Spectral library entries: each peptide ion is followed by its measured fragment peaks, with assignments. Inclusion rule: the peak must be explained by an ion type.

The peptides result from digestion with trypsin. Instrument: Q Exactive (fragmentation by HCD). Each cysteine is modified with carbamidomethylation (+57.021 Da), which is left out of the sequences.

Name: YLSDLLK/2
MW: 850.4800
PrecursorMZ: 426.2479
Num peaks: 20
60.0451 1 immonium S
84.0813 10 immonium K-17
86.0969 52 immonium L/I
129.1022 12 y1-18
130.0863 6 y1-17
136.0756 100 immonium Y
147.1127 14 y1
201.1232 2 internal LS
203.0661 1 internal SD
249.1594 30 a2
260.1965 8 y2
277.1544 4 b2
298.1394 1 internal LSD-18
316.1501 18 internal LSD
373.2804 4 y3
429.2336 4 internal LSDL
488.3058 1 y4
575.3395 19 y5
670.4133 1 y6-18
688.4237 8 y6
Est. probability: 99%

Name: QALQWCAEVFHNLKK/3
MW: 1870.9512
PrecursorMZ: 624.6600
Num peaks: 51
129.1024 100 y1-18
130.0864 40 y1-17
133.0432 28 immonium C(cam)
147.1129 67 y1
159.0917 66 immonium W
172.1081 77 a2
182.0925 37 b2-18
183.0764 17 b2-17
200.1030 74 b2
200.1395 13 internal NL-28
201.0872 17 internal AE
204.0803 14 internal CA-28
228.1341 13 internal NL
232.0751 19 internal CA
242.1499 59 internal LQ
252.1090 22 internal HN
275.2078 29 y2
285.1345 15 internal FH
295.1766 15 b3-18
296.1605 53 b3-17
313.1870 63 b3
319.1220 20 internal WC-28
320.2006 14 y5^2+
347.1172 20 internal WC
361.1179 28 internal CAE
393.7344 15 y6^2+
399.1775 22 internal FHN
423.2354 46 b4-18
424.2155 14 b4-17
493.2877 12 internal HNLK
502.3356 38 y4
512.2628 14 internal FHNL
543.3111 18 y9^2+
609.3162 13 b5-18
618.6547 31 precursor-18^3+
639.3938 54 y5
707.8455 22 y11-17^2+
708.3521 23 y11-17^2+ isotope
716.3633 48 y11^2+
733.8353 16 b12-18^2+
769.3423 13 b6-18
771.3928 16 y12-18^2+
771.8826 44 y12-17^2+
786.4623 63 y6
840.3824 14 b7-18
885.5307 38 y7
969.4246 35 b8-18
1014.5728 37 y8
1068.4900 15 b9-18
1085.6127 54 y9
1245.6416 32 y10
Est. probability: 99%

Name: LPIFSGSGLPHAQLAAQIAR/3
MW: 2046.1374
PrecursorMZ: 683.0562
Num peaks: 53
175.1189 12 y1
183.1492 100 a2
200.1032 3 internal AQ
207.1129 4 internal FS-28
207.1241 9 internal PH-28
211.1441 93 b2
233.1648 11 internal IF-28
235.1076 4 internal FS
235.1187 23 internal PH
240.1342 3 internal SGL-18
246.1559 5 y2
258.1445 4 internal SGL
261.1596 6 internal IF
289.1135 4 internal SGSG
306.1561 4 internal PHA
306.2179 4 b3-18
315.1659 4 internal GSGL
324.2282 13 b3
358.2126 15 internal PIF
359.2400 4 y3
384.2248 2 internal AQLA
434.2150 4 internal PHAQ
443.3018 6 a4
445.2459 4 internal PIFS
471.2968 5 b4
487.2986 5 y4
539.8096 12 y10^2+
544.8020 8 b11-18^2+
553.8043 2 b11^2+
588.3362 57 y11^2+
618.3381 3 internal PHAQLA
629.3729 21 y6
645.3568 7 y19^3+
653.3528 3 b13^2+
673.3891 5 y13^2+
716.9042 4 y14^2+
717.4056 5 y14^2+ isotope
742.4566 19 y7
745.4149 18 b15^2+
759.4030 4 b8
779.9271 2 y16-18^2+
780.4255 3 y16-17^2+
788.9314 32 y16^2+
853.4591 4 y17-18^2+
853.9592 5 y17-17^2+
862.4654 48 y17^2+
870.5154 27 y8
919.0068 15 y18^2+
941.5527 43 y9
967.5350 3 y19^2+
1078.6128 13 y10
1175.6649 74 y11
1576.8589 2 y16
Est. probability: 99%

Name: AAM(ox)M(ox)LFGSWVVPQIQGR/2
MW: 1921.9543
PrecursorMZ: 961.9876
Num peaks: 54
143.0814 2 b2
159.0915 2 immonium W
169.1335 2 internal VP-28
175.1190 5 y1
197.1284 2 internal VP
219.0797 2 internal AM(ox)
226.1185 6 b3-64
232.1404 8 y2
233.1311 2 internal M(ox)L-28
242.1499 1 internal QI
261.1265 4 internal M(ox)L
290.1169 14 b3
295.0781 8 internal M(ox)M(ox)
339.2026 3 internal PQI
360.1990 11 y3
366.1152 4 internal AM(ox)M(ox)
373.1542 2 b4-64
408.1619 5 internal M(ox)M(ox)L
408.1942 2 internal M(ox)LF
437.1526 11 b4
467.2603 2 internal PQIQ
473.2833 5 y4
479.2001 3 internal AM(ox)M(ox)L
486.2388 9 b5-64
522.2418 11 a5
550.2362 8 b5
555.2305 2 internal M(ox)M(ox)LF
601.3422 2 y5
633.3063 8 b6-64
669.3095 2 a6
681.3674 6 y6-17
690.3256 2 b7-64
697.3046 4 b6
698.3940 100 y6
754.3282 2 b7
777.3585 2 b8-64
797.4625 25 y7
823.3488 2 b8-18
841.3574 2 b8
896.5311 18 y8
1027.4362 2 b9
1062.5054 2 b10-64
1082.6111 16 y9
1108.4941 2 b10-18
1126.5068 2 b10
1161.5789 2 b11-64
1169.6431 11 y10
1207.5662 1 b11-18
1226.6656 41 y11
1355.7225 2 y12-18
1373.7339 33 y12
1486.8176 8 y13
1569.8552 3 y14-64
1633.8564 2 y14
Est. probability: 99%

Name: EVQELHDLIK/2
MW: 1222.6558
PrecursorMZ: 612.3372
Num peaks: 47
86.0970 100 immonium L/I
101.0713 44 immonium Q
101.1078 3 immonium K
102.0553 11 a1
110.0716 18 immonium H
129.1023 48 y1-18
130.0864 41 y1-17
147.1128 64 y1
199.1805 7 internal LI-28
201.1233 84 a2
211.1077 20 b2-18
227.1755 3 internal LI
228.1347 6 internal VQ
229.1182 12 b2
240.0977 13 internal QE-18
242.1864 3 y2-18
253.0931 9 internal HD
258.1084 12 internal QE
260.1968 19 y2
339.1661 21 b3-18
357.1766 7 b3
366.1772 12 internal LHD
373.2804 11 y3
468.2096 6 b4-18
479.2613 11 internal LHDL
486.2201 3 b4
488.3075 13 y4
489.2748 14 y8-18^2+
489.7688 21 y8-17^2+
495.2197 6 internal ELHD
498.2805 3 y8^2+
498.7807 3 y8^2+ isotope
547.8151 4 y9^2+
603.3302 12 precursor-18^2+
625.3664 17 y5
718.3513 6 b6-18
719.3354 8 b6-17
736.3623 5 b6
738.4504 14 y6
833.3732 9 b7-18
851.3875 6 b7
867.4935 18 y7
946.4621 7 b8-18
964.4740 6 b8
977.5391 3 y8-18
978.5312 11 y8-17
995.5519 11 y8
Est. probability: 99%